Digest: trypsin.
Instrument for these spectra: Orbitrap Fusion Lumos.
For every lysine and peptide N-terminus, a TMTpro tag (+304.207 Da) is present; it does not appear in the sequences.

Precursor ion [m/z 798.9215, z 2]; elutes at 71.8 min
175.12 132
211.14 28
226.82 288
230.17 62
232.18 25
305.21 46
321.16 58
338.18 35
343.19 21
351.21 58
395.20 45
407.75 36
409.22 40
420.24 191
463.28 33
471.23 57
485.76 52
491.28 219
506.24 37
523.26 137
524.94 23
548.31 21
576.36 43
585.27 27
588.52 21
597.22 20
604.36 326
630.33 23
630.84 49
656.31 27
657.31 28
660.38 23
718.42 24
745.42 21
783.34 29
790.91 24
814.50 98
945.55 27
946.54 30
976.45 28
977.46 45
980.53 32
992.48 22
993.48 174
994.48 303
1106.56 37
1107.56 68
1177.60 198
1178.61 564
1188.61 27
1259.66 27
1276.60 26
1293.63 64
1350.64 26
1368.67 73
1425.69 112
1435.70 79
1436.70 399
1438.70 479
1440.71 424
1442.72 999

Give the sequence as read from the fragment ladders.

Taking the precursor at m/z 798.9215 with its charge of 2+, we get a neutral mass of 1595.828 Da.

Beginning at water plus a proton (19.018), read the y ions from the C-terminus:
y1 175.12: +156.10 = R
y2 338.18: +163.06 = Y
y3 409.22: +71.04 = A
y4 523.26: +114.04 = N
y6 783.34: +260.08 = maybe E + M; order not shown
y8 993.48: +210.14 = maybe L/I + P; order not shown
y9 1106.56: +113.08 = L/I
y10 1177.60: +71.04 = A
Last y -> MH+ (whole peptide): 419.24 = D with the terminal +304.21

b-ion ladder, read starting at the N-terminus, from a single proton (1.007):
b1 420.24: +419.23 = D with the terminal +304.21
b2 491.28: +71.04 = A
b3 604.36: +113.08 = L/I
b5 814.50: +210.14 = maybe L/I + P; order not shown
b? 1259.66: +445.16 = residues not identified by this step
What remains between the final b ion and the whole peptide (MH+, less water)? 319.17 = maybe R + Y; order not shown

So far the sequence reads DAL[gap 210.14][gap 260.08]NAYR, with masses in place of the unread parts. L is written for L/I.

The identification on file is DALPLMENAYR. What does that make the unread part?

- PL: calculated 210.137, observed 210.14
- ME: calculated 260.083, observed 260.08
Whole peptide: calculated 1595.830 Da, measured 1595.828.

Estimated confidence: 99%
What each peak is: y1 175.12, cleaved tag 305.21, y2-NH3 321.16, y2 338.18, y3 409.22, b1 420.24, a2 463.28, internal-PLME 471.23, b2 491.28, y4-NH3 506.24, y4 523.26, a3 576.36, internal-PLMEN 585.27, b3 604.36, internal-PLMENA 656.31, y6 783.34, b5 814.50, y8-NH3 976.45, y8 993.48, y9 1106.56, y10 1177.60, b9 1259.66